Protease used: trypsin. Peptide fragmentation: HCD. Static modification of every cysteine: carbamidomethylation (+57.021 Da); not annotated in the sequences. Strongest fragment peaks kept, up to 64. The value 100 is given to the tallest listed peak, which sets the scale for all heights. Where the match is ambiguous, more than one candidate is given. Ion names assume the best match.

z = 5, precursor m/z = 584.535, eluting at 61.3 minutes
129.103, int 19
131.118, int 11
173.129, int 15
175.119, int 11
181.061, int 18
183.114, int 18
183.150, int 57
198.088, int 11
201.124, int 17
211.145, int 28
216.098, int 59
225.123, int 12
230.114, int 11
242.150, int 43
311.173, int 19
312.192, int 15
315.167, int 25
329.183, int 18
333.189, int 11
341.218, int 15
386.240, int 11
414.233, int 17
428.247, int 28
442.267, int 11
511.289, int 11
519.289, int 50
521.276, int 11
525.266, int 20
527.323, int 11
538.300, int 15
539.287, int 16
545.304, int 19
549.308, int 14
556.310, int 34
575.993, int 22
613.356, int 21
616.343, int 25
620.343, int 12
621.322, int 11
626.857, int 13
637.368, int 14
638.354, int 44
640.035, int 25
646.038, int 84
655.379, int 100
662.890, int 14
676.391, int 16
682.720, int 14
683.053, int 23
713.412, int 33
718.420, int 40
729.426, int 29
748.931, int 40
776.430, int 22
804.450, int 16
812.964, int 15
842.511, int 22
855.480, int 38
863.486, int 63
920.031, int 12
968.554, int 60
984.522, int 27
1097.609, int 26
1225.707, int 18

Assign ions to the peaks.
175.119  y_1 +R
333.189  y_3 +AS
519.289  y_5 +SV
718.420  y_7 +AK
428.247  y_8^2 +H
984.522  y_9 +E
1097.609  y_10 +L
549.308  y_10^2
1225.707  y_11 +K
613.356  y_11^2
662.890  y_12^2 +V
713.412  y_13^2 +T
748.931  y_14^2 +A
812.964  y_15^2 +Q
863.486  y_16^2 +T
575.993  y_16^3
920.031  y_17^2 +L
968.554  y_18^2 +P
646.038  y_18^3
242.150  b_2 +LQ
341.218  b_3 +V
442.267  b_4 +T
556.310  b_5 +N
655.379  b_6 +V
804.450  y_15-NH3^2
225.123  b_2-NH3
538.300  b_5-H2O
539.287  b_5-NH3
637.368  b_6-H2O
638.354  b_6-NH3
173.129  int VT-CO
183.114  int VT-H2O
183.150  int PL-CO
198.088  int TN-H2O
201.124  int VT
211.145  int PL
216.098  int TN
230.114  int TQ
311.173  int QVT-H2O
312.192  int PLT
315.167  int VTN
329.183  int QVT
386.240  int AKSV
414.233  int VTNV
511.289  int PLTQA

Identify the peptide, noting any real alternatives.
LQVTNVLSQPLTQATVKLEHAKSVASR
P(correct): 0.99

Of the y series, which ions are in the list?
y1, y3, y5, y7, y8, y9, y10, y11, y12, y13, y14, y15, y16, y17 and y18.

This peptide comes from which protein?
Dolichyl-diphosphooligosaccharide--protein glycosyltransferase subunit 2 (RPN2, P04844), residues 290 to 316.

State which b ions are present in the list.
b2, b3, b4, b5 and b6.